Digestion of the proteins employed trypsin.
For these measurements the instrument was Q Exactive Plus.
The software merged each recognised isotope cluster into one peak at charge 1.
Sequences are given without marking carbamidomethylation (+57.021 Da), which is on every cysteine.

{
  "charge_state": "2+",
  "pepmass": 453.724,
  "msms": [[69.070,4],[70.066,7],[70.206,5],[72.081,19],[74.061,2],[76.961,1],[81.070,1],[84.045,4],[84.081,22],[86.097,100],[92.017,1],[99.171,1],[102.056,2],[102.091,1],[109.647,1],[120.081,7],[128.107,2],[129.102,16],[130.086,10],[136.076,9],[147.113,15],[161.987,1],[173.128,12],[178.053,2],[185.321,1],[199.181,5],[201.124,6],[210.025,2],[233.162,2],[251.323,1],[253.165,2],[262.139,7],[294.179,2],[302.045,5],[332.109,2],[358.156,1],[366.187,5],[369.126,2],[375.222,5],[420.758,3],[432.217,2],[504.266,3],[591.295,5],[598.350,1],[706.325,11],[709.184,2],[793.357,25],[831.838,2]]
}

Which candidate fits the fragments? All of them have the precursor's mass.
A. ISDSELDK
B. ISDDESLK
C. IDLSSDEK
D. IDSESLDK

ISDSELDK (A). Matches (b and y ions) = 8 for A, 5 for B, 2 for C and 5 for D.

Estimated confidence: almost certain, 99%
Assignments: y1 147.113; y2 262.139; y3 375.222; y4 504.266; y5 591.295; y6 706.325; y7 793.357; b2 201.124; y1-H2O 129.102; y1-NH3 130.086; a2 173.128; int DSE 332.109; immonium E-H2O 84.045; immonium K-NH3 84.081; immonium L/I 86.097; immonium E 102.056